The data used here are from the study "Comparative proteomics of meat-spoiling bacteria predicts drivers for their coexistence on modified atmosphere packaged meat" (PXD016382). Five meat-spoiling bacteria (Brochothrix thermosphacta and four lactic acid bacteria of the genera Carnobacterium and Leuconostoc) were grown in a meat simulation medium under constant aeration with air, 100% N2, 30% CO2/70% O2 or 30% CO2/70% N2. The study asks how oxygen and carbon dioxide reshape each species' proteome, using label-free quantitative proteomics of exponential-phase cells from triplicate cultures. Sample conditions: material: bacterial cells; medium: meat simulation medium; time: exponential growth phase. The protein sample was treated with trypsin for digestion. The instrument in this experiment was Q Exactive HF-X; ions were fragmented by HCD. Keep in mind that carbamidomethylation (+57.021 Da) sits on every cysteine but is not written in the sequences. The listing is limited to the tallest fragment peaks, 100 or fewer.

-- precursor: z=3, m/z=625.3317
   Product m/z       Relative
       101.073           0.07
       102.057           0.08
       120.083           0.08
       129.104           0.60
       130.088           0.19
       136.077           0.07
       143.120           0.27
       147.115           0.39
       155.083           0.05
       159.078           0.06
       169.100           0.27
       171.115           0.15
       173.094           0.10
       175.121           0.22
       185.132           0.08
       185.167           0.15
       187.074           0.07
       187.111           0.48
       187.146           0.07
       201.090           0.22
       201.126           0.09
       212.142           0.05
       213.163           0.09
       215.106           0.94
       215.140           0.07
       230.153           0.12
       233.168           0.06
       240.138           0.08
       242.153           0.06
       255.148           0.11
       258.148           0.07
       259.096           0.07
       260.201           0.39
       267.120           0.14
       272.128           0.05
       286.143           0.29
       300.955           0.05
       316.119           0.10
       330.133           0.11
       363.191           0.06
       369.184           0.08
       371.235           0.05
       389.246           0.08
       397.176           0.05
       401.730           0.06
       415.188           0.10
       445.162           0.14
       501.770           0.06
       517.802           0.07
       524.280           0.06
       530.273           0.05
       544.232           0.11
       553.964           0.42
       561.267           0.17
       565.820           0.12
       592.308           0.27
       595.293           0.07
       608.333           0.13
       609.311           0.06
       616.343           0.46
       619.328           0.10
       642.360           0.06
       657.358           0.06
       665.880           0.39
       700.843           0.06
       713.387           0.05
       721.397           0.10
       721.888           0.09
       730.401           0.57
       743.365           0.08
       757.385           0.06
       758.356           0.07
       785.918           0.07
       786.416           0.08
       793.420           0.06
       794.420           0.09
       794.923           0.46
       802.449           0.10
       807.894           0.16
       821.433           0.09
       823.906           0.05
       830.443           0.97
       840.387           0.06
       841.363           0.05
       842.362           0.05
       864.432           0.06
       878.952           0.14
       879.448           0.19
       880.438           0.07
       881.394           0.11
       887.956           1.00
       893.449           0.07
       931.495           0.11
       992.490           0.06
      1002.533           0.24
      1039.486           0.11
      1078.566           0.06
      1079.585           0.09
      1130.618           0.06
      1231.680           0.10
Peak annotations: 147.115 [y1 +K]; 260.201 [y2 +L]; 389.246 [y3 +E]; 802.449 [y7]; 401.730 [y7 2+]; 931.495 [y8 +E]; 1002.533 [y9 +A]; 501.770 [y9 2+]; 565.820 [y10 2+ +K]; 1231.680 [y11 +T]; 616.343 [y11 2+]; 665.880 [y12 2+ +V]; 730.401 [y13 2+ +E]; 794.923 [y14 2+ +E]; 830.443 [y15 2+ +A]; 553.964 [y15 3+]; 887.956 [y16 2+ +D]; 592.308 [y16 3+]; 215.106 [b2 +VD]; 286.143 [b3 +A]; 415.188 [b4 +E]; 544.232 [b5 +E]; 807.894 [b15 2+]; 864.432 [b16 2+ +L]; 129.104 [y1-H2O]; 130.088 [y1-NH3]; 371.235 [y3-H2O]; 642.360 [y5-H2O]; 721.397 [y13-H2O 2+]; 721.888 [y13-NH3 2+]; 785.918 [y14-H2O 2+]; 786.416 [y14-NH3 2+]; 821.433 [y15-H2O 2+]; 878.952 [y16-H2O 2+]; 879.448 [y16-NH3 2+]; 397.176 [b4-H2O]; 187.111 [a2]; 258.148 [a3]; 619.328 [precursor-H2O 3+]; 159.078 [int. DA-CO]; 173.094 [int. AE-CO]; 187.074 [int. DA]; 201.090 [int. AE]; 201.126 [int. VT]; 212.142 [int. TK-H2O]; 230.153 [int. TK]; 259.096 [int. EE]; 272.128 [int. AEA]; 316.119 [int. DAE]; 330.133 [int. AEE]; 445.162 [int. DAEE]; 102.057 [immonium E]
Call: VDAEEVTKAEAARDELK, probability 0.99
Molecular formula: C78H132N22O31
Calculated mass: 1872.9429 Da
Explained intensity: 73%
From protein: Chaperone protein DnaK (dnaK, A0A1D2KP24)
Residues: 527-543
Species: Brochothrix thermosphacta
Neutral mass: 1872.973 Da
Stretches of unproven order: A11-D14